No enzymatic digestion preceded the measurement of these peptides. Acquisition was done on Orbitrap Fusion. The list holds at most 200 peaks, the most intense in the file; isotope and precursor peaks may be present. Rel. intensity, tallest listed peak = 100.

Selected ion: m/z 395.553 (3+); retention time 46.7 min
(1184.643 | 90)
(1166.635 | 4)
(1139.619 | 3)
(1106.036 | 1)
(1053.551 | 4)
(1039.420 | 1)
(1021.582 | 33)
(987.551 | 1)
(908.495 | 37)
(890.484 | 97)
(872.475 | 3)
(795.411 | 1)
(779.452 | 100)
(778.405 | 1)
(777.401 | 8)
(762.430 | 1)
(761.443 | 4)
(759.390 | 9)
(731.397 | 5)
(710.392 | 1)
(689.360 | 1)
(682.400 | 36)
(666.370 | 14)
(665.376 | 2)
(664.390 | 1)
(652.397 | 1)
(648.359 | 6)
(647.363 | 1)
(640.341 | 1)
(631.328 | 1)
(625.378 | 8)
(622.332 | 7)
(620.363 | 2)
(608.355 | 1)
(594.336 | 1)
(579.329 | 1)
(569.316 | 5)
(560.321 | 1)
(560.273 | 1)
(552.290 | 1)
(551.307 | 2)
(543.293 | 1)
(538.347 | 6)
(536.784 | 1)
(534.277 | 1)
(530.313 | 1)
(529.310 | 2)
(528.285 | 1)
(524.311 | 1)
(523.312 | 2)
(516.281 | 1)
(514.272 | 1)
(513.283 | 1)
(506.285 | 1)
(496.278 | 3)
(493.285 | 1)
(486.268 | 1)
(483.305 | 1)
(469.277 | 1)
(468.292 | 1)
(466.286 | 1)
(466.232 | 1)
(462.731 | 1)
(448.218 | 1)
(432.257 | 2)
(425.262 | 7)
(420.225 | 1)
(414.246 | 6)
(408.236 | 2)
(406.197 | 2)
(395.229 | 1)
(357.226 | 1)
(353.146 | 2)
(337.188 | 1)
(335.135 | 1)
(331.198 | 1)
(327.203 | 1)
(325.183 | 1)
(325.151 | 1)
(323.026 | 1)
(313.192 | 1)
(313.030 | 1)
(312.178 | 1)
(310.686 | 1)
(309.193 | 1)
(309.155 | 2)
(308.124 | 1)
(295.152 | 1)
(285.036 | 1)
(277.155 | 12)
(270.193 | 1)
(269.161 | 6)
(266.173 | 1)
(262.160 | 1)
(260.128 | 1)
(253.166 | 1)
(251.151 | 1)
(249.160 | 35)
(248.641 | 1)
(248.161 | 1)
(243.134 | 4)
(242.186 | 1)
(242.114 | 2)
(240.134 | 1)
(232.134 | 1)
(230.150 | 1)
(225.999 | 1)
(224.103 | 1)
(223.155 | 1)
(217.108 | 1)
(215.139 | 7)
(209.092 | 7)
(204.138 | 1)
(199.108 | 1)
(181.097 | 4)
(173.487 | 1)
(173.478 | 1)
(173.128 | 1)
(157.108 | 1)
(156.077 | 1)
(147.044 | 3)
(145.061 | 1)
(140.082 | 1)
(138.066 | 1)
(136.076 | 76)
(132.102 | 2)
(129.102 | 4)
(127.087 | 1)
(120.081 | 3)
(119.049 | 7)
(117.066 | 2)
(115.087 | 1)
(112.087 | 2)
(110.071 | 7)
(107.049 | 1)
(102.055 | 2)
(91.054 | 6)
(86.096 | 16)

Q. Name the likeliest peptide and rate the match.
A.
1) YLEPGSIRHI, probability 0.99

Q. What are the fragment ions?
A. 86.10 [L/I immonium]; 102.06 [E immonium]; 110.07 [H immonium]; 112.09 [R-NH3 immonium]; 117.07 [internal GS-CO]; 132.10 [y1]; 136.08 [Y immonium]; 145.06 [internal GS]; 215.14 [internal LE-CO]; 224.10 [internal PGS-H2O]; 242.11 [internal PGS]; 243.13 [internal LE]; 249.16 [a2]; 251.15 [y2-H2O]; 269.16 [y2]; 270.19 [internal IR]; 277.16 [b2]; 313.19 [y5++]; 357.23 [internal SIR]; 406.20 [b3]; 408.24 [y3-NH3]; 414.25 [internal GSIR]; 425.26 [y3]; 538.35 [y4]; 560.27 [b5]; 608.36 [y5-NH3]; 625.38 [y5]; 648.36 [internal PGSIRH]; 664.39 [y6-H2O]; 665.38 [y6-NH3]; 682.40 [y6]; 761.44 [y7-H2O]; 762.43 [y7-NH3]; 779.45 [y7]; 890.48 [y8-H2O]; 908.50 [y8]; 1021.58 [y9]; 1053.55 [b9]; 1184.64 [prec]

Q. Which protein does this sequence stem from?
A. DNA polymerase epsilon catalytic subunit A (POLE, Q07864), residues 1478 to 1487.

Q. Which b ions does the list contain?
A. b2, b3, b5 and b9.